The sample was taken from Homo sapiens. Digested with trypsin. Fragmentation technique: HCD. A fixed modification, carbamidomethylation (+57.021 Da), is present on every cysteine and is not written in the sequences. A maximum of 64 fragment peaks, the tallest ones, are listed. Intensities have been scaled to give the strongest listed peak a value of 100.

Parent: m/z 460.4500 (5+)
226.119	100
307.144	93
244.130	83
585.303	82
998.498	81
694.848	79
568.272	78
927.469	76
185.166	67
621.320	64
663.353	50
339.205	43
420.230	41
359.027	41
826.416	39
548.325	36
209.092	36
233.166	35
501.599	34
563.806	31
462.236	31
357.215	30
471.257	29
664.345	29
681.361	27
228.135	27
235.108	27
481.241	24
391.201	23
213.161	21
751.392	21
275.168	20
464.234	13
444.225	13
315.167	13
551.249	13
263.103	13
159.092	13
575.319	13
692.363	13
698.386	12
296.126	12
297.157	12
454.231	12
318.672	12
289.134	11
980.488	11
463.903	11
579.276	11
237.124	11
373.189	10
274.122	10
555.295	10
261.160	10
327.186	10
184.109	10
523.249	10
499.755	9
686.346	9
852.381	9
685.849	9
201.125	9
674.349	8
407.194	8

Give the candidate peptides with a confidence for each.
DKLNNLVLFDKATYDKLCK, confident

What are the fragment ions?
internal-LV-CO = 185.166, internal-LV = 213.161, b2-H2O = 226.119, internal-LN = 228.135, internal-LF-CO = 233.166, internal-FD-CO = 235.108, b2 = 244.130, internal-LF = 261.160, internal-FD = 263.103, internal-LC = 274.122, y2-H2O = 289.134, y2 = 307.144, internal-DKA = 315.167, b3-H2O = 339.205, b3 = 357.215, internal-FDK = 391.201, internal-YDK = 407.194, y3 = 420.230, b4-NH3 = 454.231, internal-FDKA = 462.236, y7(2+) = 464.234, b4 = 471.257, y8(2+) = 499.755, y4 = 548.325, y9-NH3(2+) = 555.295, y9(2+) = 563.806, b5-NH3 = 568.272, b5 = 585.303, y10(2+) = 621.320, y5 = 663.353, b6-NH3 = 681.361, y11-H2O(2+) = 685.849, y11-H2O(2+)+i = 686.346, y11(2+) = 694.848, b6 = 698.386, y12(2+) = 751.392, y6 = 826.416, y7 = 927.469, y8-H2O = 980.488, y8 = 998.498

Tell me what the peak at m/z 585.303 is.
That peak, m/z 585.303, is b5: the first 5 residues (DKLNN), charge 1+.